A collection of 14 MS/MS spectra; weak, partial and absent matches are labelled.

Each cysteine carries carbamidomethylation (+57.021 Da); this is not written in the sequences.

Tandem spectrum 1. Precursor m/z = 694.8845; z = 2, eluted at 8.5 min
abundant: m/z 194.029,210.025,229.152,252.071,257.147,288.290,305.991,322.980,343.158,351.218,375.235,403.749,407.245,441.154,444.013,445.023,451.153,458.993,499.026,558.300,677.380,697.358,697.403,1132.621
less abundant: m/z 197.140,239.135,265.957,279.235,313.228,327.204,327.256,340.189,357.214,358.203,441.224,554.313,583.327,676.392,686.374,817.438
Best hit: unassigned
Measured neutral mass: 1387.754 Da

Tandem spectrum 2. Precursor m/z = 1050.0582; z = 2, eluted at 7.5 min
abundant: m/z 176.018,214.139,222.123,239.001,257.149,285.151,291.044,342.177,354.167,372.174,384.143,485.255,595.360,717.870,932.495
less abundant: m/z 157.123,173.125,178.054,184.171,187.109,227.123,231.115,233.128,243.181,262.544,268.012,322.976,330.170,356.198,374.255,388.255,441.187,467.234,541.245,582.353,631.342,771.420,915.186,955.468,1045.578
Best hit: (ac)-IESILDNQVLTLSGGELQK (prob. 40%)
Measured neutral mass: 2098.102 Da
Interpreted peaks: 372.174 b_3; 354.167 b_3-H2O; 932.495 y_9; 257.149 a_2; 485.255 b_4; 342.177 int(NQV); 1045.578 y_10; 631.342 y_6; 955.468 b_8; 388.255 y_3

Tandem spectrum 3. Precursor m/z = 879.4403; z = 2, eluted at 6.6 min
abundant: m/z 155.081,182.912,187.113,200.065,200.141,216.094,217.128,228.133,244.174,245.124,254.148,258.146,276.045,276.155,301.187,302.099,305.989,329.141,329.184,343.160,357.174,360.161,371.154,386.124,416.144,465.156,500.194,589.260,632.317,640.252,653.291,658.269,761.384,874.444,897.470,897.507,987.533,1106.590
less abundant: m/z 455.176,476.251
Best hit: (ac)-VNDEGTLLLENLEEK (prob. 90%)
Chemical formula: C75H124N18O30
Bonds covered: 7 of 14
Measured neutral mass: 1756.866 Da
Interpreted peaks: 371.154 b_3; 343.160 a_3; 640.252 b_6-H2O; 632.317 y_5; 276.155 y_2; 658.269 b_6; 987.533 y_8; 874.444 y_7; 500.194 b_4; 357.174 int(LEN); 228.133 a_2; 302.099 int(DEG); 258.146 y_2-H2O

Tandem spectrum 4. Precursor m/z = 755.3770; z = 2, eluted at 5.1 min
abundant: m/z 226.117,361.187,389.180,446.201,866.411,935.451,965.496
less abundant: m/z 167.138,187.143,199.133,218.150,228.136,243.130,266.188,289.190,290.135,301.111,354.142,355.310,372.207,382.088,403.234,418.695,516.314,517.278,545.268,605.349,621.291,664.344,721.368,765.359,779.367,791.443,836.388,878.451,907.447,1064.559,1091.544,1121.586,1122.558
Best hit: (+26)-AGAYGVVTCPFSVR (prob. 90%)
Bonds covered: 7 of 13
Measured neutral mass: 1508.739 Da
Interpreted peaks: 446.201 b_5; 866.411 y_7; 965.496 y_8; 389.180 b_4; 361.187 a_4; 226.117 b_3; 765.359 y_6; 1121.586 y_10; 545.268 b_6; 605.349 y_5; 1064.559 y_9

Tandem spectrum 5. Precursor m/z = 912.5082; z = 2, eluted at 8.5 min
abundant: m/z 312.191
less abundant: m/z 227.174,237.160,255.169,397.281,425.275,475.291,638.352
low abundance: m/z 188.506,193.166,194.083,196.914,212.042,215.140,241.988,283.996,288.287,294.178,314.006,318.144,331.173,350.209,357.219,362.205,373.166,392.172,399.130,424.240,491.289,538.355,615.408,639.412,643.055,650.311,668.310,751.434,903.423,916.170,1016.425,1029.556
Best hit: (ac)-LVGIITGVDYLYLTNK (prob. 90%)
Chemical formula: C86H138N18O25
Bonds covered: 9 of 15
Measured neutral mass: 1823.002 Da
Interpreted peaks: 312.191 b_3; 227.174 a_2; 425.275 b_4; 638.352 y_5; 237.160 b_2-H2O; 397.281 a_4; 255.169 b_2; 475.291 y_4; 538.355 b_5; 362.205 y_3; 215.140 int(IT); 491.289 int(LYLT); 751.434 y_6; 639.412 b_6; 294.178 b_3-H2O

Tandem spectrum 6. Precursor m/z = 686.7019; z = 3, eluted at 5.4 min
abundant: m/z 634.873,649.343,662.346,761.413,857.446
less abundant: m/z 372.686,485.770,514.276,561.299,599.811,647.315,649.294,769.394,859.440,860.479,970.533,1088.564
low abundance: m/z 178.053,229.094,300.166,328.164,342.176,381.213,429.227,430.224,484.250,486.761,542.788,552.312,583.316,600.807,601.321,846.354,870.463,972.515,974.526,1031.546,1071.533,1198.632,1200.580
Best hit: (+26)-SAHPDIPIIGGNVVTSQQAK (prob. 40%)
Measured neutral mass: 2057.084 Da
Interpreted peaks: 761.413 y_7; 662.346 y_6; 649.343 b_13(2+); 857.446 b_8; 372.686 b_7(2+); 1088.564 y_11; 647.315 b_6; 561.299 y_5; 514.276 b_10(2+); 860.479 y_8; 970.533 b_9; 485.770 b_9(2+); 599.811 b_12(2+); 601.321 y_12(2+); 229.094 int(GGN); 542.788 b_11(2+); 1031.546 y_10; 342.176 int(IGGN); 1071.533 y_11-NH3; 552.312 int(PIIGGN); 974.526 y_9; 381.213 y_7(2+); 429.227 b_8(2+); 1198.632 b_12

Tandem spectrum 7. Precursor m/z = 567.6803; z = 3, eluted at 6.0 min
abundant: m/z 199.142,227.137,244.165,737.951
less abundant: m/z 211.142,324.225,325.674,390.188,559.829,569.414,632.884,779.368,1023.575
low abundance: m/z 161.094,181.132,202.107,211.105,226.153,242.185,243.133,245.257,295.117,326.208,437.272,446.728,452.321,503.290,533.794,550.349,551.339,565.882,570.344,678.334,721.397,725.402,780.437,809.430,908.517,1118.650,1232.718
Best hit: (+26)-LSPIIKPQNVDLIPK (prob. 40%)
Measured neutral mass: 1700.019 Da
Interpreted peaks: 244.165 y_2; 199.142 a_2; 227.137 b_2; 737.951 y_13(2+); 211.142 int(PI); 1023.575 y_9; 632.884 y_11(2+); 324.225 int(PII); 550.349 b_5; 242.185 int(IK); 908.517 y_8-H2O; 226.153 y_2-H2O; 437.272 b_4; 503.290 y_9-H2O(2+); 452.321 y_4-H2O

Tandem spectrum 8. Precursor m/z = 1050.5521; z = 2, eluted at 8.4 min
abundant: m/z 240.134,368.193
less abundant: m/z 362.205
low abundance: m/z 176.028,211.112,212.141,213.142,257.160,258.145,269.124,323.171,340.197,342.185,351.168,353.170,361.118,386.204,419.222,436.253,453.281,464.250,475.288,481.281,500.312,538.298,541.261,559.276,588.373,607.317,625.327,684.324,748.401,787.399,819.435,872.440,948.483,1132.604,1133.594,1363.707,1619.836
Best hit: (+26)-VNQIGSITEAIEACLLSQK (prob. 85%)
Bonds covered: 12 of 18
Measured neutral mass: 2099.090 Da
Interpreted peaks: 368.193 b_3; 240.134 b_2; 362.205 y_3; 607.317 b_6-H2O; 481.281 b_4; 351.168 b_3-NH3; 538.298 b_5; 748.401 y_6; 948.483 y_8; 819.435 y_7; 257.160 y_2-H2O; 340.197 a_3; 588.373 y_5; 475.288 y_4; 625.327 b_6; 464.250 b_4-NH3; 258.145 y_2-NH3; 453.281 a_4; 386.204 int(QIGS); 361.118 int(EAC); 212.141 a_2; 1132.604 y_10; 1619.836 y_15

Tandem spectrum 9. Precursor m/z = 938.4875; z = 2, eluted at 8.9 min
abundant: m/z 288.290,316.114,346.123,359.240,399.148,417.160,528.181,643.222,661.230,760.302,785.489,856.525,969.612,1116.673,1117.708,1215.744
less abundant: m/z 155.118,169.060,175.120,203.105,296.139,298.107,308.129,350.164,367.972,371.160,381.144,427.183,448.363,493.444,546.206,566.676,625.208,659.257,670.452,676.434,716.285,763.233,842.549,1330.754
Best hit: (ac)-SGETEDVFIADLVVALR (prob. 90%)
Chemical formula: C83H134N20O29
Bonds covered: 11 of 16
Measured neutral mass: 1874.960 Da
Interpreted peaks: 969.612 y_9; 856.525 y_8; 661.230 b_6; 1116.673 y_10; 316.114 b_3; 643.222 b_6-H2O; 399.148 b_4-H2O; 785.489 y_7; 417.160 b_4; 346.123 int(TED); 760.302 b_7; 359.240 y_3; 1215.744 y_11; 298.107 b_3-H2O; 670.452 y_6; 175.120 y_1; 169.060 b_2-H2O; 1330.754 y_12; 546.206 b_5

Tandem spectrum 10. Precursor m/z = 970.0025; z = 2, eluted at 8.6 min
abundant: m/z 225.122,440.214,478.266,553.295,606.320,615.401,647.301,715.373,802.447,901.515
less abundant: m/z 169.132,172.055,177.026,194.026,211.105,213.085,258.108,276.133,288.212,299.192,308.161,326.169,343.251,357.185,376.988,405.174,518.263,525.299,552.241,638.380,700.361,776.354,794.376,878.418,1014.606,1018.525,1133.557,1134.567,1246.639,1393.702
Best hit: (ac)-LSFQEFMIVPVGAPSFK (prob. 90%)
Chemical formula: C93H139N19O24S
Bonds covered: 8 of 16
Measured neutral mass: 1937.990 Da
Interpreted peaks: 802.447 y_8; 478.266 y_4; 647.301 b_5; 225.122 b_2-H2O; 606.320 y_6; 901.515 y_9; 518.263 b_4; 258.108 int(QE); 776.354 b_6-H2O; 794.376 b_6; 276.133 int(FQ); 1014.606 y_10

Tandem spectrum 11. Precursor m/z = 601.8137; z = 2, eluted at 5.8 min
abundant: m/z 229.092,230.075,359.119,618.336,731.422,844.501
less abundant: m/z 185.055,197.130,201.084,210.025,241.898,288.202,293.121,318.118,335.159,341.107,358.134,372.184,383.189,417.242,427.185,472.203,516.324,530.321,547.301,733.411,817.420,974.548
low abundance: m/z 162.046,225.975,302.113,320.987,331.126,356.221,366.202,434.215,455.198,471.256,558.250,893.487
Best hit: N(deam)NELIALVCR (prob. 50%); alternatively NN(deam)ELIALVCR (prob. 45%)
Same sequence; the site is what is uncertain.
Measured neutral mass: 1201.613 Da
Interpreted peaks under the best match: 731.422 y_6; 618.336 y_5; 230.075 b_2; 359.119 b_3; 844.501 y_7; 547.301 y_4; 472.203 b_4; 341.107 b_3-H2O; 318.118 y_2-NH3; 434.215 y_3; 331.126 a_3

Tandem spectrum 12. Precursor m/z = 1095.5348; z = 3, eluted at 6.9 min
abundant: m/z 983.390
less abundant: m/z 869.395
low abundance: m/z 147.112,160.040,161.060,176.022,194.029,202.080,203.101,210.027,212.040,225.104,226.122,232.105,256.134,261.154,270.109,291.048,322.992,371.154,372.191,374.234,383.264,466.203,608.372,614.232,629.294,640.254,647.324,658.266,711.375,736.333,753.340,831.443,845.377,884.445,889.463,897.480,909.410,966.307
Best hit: (ac)-VNDEGTLLLENLEEKVQNADEIEENKEK (prob. 35%)
Measured neutral mass: 3283.583 Da
Interpreted peaks: 658.266 b_6; 640.254 b_6-H2O; 753.340 b_7-H2O; 256.134 b_2; 371.154 b_3; 147.112 y_1; 884.445 b_8; 647.324 y_5; 889.463 y_7

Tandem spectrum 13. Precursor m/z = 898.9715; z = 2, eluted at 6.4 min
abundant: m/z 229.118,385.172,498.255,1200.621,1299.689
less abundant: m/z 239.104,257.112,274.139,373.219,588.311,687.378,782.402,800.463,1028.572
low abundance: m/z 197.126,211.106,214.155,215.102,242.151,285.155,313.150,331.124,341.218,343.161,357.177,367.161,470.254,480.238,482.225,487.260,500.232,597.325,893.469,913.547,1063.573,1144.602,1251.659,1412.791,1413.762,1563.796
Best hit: (ac)-DVQIVGDDLLVTNPTR (prob. 80%)
Measured neutral mass: 1795.928 Da
Interpreted peaks: 385.172 b_3; 1200.621 y_11; 229.118 a_2; 1299.689 y_12; 498.255 b_4; 257.112 b_2; 588.311 y_5; 687.378 y_6; 373.219 y_3; 800.463 y_7; 239.104 b_2-H2O; 1028.572 y_9; 242.151 int(QI); 597.325 b_5; 913.547 y_8; 357.177 a_3; 367.161 b_3-H2O; 313.150 int(TNP); 487.260 y_4; 214.155 int(QI-CO); 341.218 int(VQI)

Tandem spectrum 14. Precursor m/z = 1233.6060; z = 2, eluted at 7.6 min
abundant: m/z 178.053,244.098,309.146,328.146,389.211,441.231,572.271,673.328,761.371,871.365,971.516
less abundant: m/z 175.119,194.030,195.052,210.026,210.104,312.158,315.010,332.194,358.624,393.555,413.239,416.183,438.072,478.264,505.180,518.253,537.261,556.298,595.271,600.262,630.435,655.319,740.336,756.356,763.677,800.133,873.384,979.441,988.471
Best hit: (ac)-IGDIMTTDVVTGSYPINLSDANK (prob. 40%)
Measured neutral mass: 2465.197 Da
Interpreted peaks: 328.146 b_3; 441.231 b_4; 971.516 y_9; 673.328 b_6; 572.271 b_5; 761.371 y_7; 988.471 b_9; 655.319 b_6-H2O; 756.356 b_7-H2O; 413.239 a_4; 332.194 y_3

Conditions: This sample is of Plasmodium falciparum 3D7 origin. Digest: trypsin. Tandem mass spectra were obtained on impact II.